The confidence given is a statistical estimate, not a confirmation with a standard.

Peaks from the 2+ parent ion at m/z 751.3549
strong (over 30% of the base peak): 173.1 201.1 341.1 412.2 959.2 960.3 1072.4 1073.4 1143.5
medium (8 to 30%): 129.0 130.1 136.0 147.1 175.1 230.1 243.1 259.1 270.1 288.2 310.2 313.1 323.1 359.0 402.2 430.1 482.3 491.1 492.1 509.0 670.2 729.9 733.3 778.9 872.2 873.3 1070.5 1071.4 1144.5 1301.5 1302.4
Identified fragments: y1 +K (147.1); y2 +Y (310.2); y4 +GD (482.3); y6 +TS (670.2); y8 +SD (872.2); y9 +S (959.2); y10 +I (1072.4); y11 +A (1143.5); y13 +SA (1301.5); b2 +SL (201.1); b3 +S (288.2); b4 +A (359.0); b5 +A (430.1); y1-18 (129.0); b3-18 (270.1); b4-18 (341.1); b5-18 (412.2); a2 (173.1); a5 (402.2); Y immonium (136.0); y9 M+1 (960.3); y10 M+1 (1073.4); y11 M+1 (1144.5); y13 M+1 (1302.4)
Top hit: SLSAAISSDTSGDYK
Confidence: secure
Mods: none
Elemental formula: C62H100N16O27
Precursor error: +0.6 ppm
Intensity explained: 75%
Bond coverage: 10 of 14
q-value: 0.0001
Protein's organism: Xenopus laevis
Neutral mass: 1500.695 Da
Order not fixed by the main ion series: S1-L2, S8-D9, T10-S11, G12-D13

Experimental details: The material is from Xenopus laevis. Sample conditions: material: egg extract; extract: biotinylated H3.3 N-terminal tail peptide pull-down, streptavidin beads. Enzyme used for proteolysis: trypsin. Instrument: Orbitrap Fusion, HCD. MS2 resolution: low (0.5 m/z tolerance).